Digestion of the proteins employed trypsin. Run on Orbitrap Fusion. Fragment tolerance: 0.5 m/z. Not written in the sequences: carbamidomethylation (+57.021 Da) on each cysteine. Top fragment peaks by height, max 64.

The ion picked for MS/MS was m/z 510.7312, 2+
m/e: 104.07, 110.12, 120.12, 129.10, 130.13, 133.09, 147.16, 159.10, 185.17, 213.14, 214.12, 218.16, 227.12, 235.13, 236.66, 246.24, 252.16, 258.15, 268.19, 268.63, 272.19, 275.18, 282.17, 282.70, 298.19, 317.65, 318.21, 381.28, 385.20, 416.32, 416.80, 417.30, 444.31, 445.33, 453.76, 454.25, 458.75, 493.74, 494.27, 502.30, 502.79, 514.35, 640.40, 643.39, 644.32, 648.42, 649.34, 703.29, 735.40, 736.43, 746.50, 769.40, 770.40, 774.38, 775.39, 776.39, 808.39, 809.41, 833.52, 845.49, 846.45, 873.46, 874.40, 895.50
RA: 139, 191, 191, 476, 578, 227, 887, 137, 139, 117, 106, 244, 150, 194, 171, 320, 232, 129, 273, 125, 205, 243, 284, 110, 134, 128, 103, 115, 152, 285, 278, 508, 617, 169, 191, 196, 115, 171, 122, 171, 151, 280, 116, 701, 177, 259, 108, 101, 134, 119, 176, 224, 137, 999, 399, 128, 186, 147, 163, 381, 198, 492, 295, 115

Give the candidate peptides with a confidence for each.
- NHECFSVK [near certain]

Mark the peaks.
110.12 immonium H | 120.12 immonium F | 129.10 y1-H2O | 130.13 y1-NH3 | 147.16 y1 | 235.13 b2-NH3 | 246.24 y2 | 252.16 b2 | 381.28 b3 | 385.20 y6 2+ | 453.76 y7 2+ | 640.40 y5 | 769.40 y6 | 770.40 y6 isotope